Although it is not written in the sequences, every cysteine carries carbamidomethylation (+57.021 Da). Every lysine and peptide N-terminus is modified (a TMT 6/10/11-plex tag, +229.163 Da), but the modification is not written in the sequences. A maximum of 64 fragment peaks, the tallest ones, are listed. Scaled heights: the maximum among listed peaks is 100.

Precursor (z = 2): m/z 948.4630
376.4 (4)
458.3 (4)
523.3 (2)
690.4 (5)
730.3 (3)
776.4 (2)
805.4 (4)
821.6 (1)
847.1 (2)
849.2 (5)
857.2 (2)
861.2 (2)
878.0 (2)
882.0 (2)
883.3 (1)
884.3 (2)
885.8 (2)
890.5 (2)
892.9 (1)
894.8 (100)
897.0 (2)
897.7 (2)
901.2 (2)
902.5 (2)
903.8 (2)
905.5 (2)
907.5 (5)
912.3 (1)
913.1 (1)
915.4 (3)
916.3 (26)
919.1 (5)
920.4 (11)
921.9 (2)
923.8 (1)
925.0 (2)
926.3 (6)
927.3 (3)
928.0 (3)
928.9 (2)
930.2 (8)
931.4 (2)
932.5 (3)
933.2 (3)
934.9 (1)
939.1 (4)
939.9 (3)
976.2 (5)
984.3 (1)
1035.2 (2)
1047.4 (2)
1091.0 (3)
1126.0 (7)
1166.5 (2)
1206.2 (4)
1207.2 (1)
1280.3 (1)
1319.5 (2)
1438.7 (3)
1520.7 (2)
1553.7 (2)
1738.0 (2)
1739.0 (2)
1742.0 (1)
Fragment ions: {"y6": 690.4, "b5": 730.3, "y7": 805.4, "y8": 920.4, "b7": 976.2, "b9": 1206.2, "b9 13C": 1207.2, "y13": 1438.7}
ID: IDSANMN[Deamidated]DDITTSLR, firm
Elemental formula: C74[13C]4H131N20[15N]O31S | Protein match: Exosome complex exonuclease RRP44 (DIS3, Q9Y2L1) | Residues: 597-611 | Organism: Homo sapiens | Observed mass: 1894.911 Da | Residues whose order the peaks leave open: I1-D2, S3-N5, M6-N7, I10-R15

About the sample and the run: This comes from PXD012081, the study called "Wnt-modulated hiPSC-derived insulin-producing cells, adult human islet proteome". Sample organism: Homo sapiens. Digestion: trypsin. The instrument was Orbitrap Fusion, and the fragmentation method was CID. Fragment tolerance: 0.5 m/z.